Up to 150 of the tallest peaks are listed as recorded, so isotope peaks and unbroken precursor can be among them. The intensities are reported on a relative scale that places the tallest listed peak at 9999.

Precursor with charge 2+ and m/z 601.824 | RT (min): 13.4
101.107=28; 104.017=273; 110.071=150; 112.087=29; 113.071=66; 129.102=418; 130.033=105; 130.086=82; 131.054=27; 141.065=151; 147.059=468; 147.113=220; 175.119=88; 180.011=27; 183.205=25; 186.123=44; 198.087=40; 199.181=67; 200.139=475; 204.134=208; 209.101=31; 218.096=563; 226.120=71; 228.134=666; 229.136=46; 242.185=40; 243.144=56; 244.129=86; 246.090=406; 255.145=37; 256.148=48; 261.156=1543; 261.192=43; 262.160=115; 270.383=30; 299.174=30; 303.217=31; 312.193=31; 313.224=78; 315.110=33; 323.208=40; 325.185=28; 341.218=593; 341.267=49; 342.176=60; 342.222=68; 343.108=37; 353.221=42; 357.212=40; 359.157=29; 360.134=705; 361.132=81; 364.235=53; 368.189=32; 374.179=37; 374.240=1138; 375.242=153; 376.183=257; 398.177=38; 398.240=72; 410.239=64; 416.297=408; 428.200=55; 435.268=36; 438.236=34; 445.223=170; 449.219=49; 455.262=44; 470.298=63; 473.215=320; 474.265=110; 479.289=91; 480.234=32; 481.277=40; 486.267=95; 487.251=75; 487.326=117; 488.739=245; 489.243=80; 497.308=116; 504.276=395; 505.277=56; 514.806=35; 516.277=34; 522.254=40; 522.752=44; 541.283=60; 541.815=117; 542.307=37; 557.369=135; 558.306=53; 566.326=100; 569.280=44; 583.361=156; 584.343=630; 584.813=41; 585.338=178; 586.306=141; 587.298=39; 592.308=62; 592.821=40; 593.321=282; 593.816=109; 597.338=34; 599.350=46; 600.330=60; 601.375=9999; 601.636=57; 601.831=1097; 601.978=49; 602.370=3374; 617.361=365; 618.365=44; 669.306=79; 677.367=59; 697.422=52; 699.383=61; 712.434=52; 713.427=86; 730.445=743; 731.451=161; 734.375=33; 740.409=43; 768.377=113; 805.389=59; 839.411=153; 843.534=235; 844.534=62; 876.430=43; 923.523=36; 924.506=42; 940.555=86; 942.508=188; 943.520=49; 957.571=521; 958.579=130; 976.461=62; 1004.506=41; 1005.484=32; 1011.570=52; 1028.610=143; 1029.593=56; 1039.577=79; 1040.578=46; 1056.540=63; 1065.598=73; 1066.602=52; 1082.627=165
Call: IIHAVGYC[+71.0371]GAK
Reliability: 0.40
Observed mass: 1201.633 Da
Peak annotations: 101.107 imm. K; 110.071 imm. H; 129.102 y1-H2O; 130.086 y1-NH3; 147.113 y1; 199.181 a2; 200.139 y2-H2O; 364.235 b3; 376.183 y7-NH3++; 435.268 b4; 449.219 y4; 488.739 y9++; 489.243 y9++ isotope; 592.821 precursor-H2O++; 669.306 y6; 768.377 y7; 839.411 y8; 976.461 y9; 1056.540 b10

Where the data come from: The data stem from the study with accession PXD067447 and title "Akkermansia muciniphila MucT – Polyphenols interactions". This one is from Akkermansia muciniphila ATCC BAA-835. The sample: strain: MucT (ATCC BAA-835); material: cells; medium: basal medium; treatment: vehicle control; time: 12 h. enzyme=trypsin. Fragmentation: HCD; instrument: Orbitrap Exploris 480.